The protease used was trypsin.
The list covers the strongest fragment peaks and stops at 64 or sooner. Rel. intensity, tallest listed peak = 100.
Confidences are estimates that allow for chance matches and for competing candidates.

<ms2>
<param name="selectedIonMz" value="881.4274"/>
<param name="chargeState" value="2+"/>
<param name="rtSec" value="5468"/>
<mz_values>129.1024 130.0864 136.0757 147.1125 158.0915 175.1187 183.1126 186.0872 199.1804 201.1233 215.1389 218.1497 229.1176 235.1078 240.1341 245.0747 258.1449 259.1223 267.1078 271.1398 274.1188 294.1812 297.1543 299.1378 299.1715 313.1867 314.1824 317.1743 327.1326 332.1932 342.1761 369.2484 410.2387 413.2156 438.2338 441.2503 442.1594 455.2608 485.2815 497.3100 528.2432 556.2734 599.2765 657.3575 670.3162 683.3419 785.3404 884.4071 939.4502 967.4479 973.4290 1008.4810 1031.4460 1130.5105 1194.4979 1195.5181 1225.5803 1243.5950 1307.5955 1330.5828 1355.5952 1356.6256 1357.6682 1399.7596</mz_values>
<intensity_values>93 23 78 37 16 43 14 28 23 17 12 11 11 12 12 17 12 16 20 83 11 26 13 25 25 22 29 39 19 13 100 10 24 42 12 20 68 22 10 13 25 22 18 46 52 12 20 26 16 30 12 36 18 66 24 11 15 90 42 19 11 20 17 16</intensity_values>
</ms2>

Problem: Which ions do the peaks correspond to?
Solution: [(147.1125, "y1"), (413.2156, "y3"), (528.2432, "y4"), (599.2765, "y5"), (670.3162, "y6"), (785.3404, "y7"), (884.4071, "y8"), (1031.4460, "y9"), (1194.4979, "y10"), (1307.5955, "y11"), (271.1398, "b3"), (342.1761, "b4"), (455.2608, "b5"), (130.0864, "y1-NH3"), (258.1449, "y2-H2O"), (967.4479, "y9-CH4SO"), (1130.5105, "y10-CH4SO"), (1243.5950, "y11-CH4SO"), (438.2338, "b5-NH3"), (129.1024, "a2"), (314.1824, "a4"), (158.0915, "int. NA-CO"), (186.0872, "int. NA"), (267.1078, "int. HE"), (299.1715, "int. NAI"), (136.0757, "imm Y")]

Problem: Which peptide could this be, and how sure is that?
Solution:
1. GVNAIIYM(ox)VDAADHEK (0.99)

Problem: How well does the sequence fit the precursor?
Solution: We calculate m/z 881.4274, so the error is -0.1 ppm.

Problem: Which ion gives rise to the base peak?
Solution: Ion: b4. m/z: 342.1761. Corresponds to the first 4 residues (GVNA), charge 1+.